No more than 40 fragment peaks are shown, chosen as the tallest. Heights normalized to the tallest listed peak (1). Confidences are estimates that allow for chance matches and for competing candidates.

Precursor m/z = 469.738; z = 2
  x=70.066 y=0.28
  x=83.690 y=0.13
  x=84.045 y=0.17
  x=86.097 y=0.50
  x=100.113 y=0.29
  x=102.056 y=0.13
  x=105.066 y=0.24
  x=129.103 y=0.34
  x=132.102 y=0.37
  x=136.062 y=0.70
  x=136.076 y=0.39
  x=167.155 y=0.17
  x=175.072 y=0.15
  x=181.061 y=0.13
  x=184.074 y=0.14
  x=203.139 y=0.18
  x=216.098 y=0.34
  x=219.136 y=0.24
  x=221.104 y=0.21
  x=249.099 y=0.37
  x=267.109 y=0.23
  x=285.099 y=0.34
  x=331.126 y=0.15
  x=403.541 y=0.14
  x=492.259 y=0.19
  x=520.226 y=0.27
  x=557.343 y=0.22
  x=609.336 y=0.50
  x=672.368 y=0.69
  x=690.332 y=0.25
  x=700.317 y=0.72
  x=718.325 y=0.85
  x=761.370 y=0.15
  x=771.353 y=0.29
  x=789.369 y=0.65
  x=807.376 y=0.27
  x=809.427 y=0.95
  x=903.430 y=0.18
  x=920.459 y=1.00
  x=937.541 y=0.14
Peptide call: EHDRPTAL
How sure: 99%
Modified residues: none; Matched intensity: 45%; Bond coverage: 5 of 7; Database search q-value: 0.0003; Taxon: Homo sapiens; Order taken from the database: R4-T6
Fragment annotation: y1 at 132.10, y2 at 203.14, y5 at 557.34, y6 at 672.37, y7 at 809.43, b2 at 267.11, b7 at 807.38, b2-H2O at 249.10, b4-H2O at 520.23, b6-H2O at 718.33, b7-H2O at 789.37, a1 at 102.06, Imm-P at 70.07, Imm-E-H2O at 84.05, Imm-L/I at 86.10

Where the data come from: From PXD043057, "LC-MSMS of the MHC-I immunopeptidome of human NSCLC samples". The biological material was derived from Homo sapiens. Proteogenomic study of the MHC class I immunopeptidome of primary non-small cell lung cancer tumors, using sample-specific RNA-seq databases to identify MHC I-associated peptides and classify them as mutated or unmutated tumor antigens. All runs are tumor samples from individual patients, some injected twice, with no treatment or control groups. Conditions of this sample: material: lung tumor tissue; clinical group: non-small cell lung carcinoma; extract: MHC class I immunoprecipitation (W6/32), eluted peptides. The analysis was done without digesting the sample with a protease. The instrument used was orbitrap.